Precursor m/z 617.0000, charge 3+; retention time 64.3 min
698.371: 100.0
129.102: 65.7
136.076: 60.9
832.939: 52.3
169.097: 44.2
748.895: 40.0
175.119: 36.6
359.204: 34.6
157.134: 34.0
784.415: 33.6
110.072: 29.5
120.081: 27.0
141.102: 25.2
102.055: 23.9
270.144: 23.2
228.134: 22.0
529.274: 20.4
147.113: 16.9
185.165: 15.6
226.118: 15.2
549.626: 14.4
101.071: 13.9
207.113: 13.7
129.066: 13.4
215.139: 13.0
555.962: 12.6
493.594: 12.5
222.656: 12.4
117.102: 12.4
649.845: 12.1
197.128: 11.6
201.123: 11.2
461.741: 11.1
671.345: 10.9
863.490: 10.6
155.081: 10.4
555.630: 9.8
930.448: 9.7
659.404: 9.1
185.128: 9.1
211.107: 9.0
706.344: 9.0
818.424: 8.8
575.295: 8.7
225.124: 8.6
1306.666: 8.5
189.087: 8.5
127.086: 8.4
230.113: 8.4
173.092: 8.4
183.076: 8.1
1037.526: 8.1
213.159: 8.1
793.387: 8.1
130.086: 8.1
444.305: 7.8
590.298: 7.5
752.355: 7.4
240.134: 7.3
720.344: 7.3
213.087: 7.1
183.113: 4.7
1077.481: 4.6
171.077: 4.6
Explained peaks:
m/z 175.119: y1 +R
m/z 359.204: y3 +SP
m/z 529.274: y10²⁺
m/z 649.845: y12²⁺ +QL
m/z 698.371: y13²⁺ +P
m/z 748.895: y14²⁺ +T
m/z 784.415: y15²⁺ +A
m/z 832.939: y16²⁺ +P
m/z 555.630: y16³⁺
m/z 185.128: b2 +AL
m/z 157.134: a2
m/z 270.144: internal-PAT
m/z 101.071: Imm-Q
m/z 555.962: y16³⁺ M+1
Sequence: ALPATPQLPSRSGVDSPR
Conf.: 90%
Modified residues: none
Formula: C79H133N25O26
Intensity explained: 38%
Bond coverage: 8 of 17
Protein's organism: Homo sapiens
Measured neutral mass: 1847.978 Da
Order not fixed by the main ion series: A1-L2, Q7-L8, P9-D15, S16-P17

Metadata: The sample analysed here came from Homo sapiens. Sample conditions: material: peripheral blood mononuclear cells; treatment: inflammatory stimulation plus dexamethasone; extract: nuclear proteins; method: Q Exactive LC-MS/MS. The peptides result from digestion with trypsin. Fragmented using HCD.